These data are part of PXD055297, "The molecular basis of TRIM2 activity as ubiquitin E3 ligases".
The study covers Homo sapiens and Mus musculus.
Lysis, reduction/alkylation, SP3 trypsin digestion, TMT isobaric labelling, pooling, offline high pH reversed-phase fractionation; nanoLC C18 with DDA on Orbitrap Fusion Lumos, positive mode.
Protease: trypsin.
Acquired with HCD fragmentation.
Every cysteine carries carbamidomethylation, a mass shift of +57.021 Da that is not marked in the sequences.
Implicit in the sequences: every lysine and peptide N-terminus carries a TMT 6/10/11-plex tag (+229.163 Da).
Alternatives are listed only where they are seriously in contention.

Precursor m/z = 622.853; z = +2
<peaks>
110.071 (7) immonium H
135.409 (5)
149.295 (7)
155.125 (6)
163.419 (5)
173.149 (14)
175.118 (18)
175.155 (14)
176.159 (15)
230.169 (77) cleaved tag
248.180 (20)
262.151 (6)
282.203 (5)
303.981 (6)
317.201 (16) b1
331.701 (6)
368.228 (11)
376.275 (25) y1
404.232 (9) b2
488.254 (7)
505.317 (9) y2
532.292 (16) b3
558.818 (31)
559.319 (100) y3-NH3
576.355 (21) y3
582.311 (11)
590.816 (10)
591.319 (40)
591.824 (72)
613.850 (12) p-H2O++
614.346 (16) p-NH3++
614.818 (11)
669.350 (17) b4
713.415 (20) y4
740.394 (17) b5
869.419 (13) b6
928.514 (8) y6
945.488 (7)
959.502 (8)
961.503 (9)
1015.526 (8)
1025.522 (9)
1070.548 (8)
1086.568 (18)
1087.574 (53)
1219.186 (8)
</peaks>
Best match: SSQHAEK (confidence 0.99)
Calculated monoisotopic mass: 1243.6926 Da; Bond coverage: 6 of 6; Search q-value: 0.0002; Precursor neutral mass: 1243.691 Da; Order not shown by the fragments: none